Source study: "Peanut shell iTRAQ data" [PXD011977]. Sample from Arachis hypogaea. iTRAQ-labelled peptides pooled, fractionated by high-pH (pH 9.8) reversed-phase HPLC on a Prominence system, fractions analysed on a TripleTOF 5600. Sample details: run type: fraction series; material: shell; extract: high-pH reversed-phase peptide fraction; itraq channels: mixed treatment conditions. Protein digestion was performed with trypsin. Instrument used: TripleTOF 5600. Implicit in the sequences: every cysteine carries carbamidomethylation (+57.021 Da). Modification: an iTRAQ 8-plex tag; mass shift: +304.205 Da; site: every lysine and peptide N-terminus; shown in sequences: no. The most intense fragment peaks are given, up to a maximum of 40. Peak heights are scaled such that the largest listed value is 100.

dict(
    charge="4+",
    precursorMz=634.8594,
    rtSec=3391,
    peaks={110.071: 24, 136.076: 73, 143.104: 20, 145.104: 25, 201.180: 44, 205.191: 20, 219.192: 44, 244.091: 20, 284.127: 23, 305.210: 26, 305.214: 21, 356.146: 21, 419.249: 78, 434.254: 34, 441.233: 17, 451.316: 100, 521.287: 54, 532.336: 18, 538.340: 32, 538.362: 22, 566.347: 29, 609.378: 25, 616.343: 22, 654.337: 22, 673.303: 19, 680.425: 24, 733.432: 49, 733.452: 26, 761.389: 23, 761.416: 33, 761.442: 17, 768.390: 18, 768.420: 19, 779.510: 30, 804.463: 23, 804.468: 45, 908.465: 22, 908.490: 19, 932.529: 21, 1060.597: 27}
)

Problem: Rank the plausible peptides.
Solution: ESIVAAGAGLALVDSVVAASK (99%)

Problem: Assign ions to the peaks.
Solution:
305.21 → intact tag
434.25 → b1
451.32 → y1
521.29 → b2
538.34 → y2
609.38 → y3
616.34 → b3-H2O
680.43 → y4
733.43 → b4
779.51 → y5
804.47 → b5
932.53 → b7
1060.60 → b9

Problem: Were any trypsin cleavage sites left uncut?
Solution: No.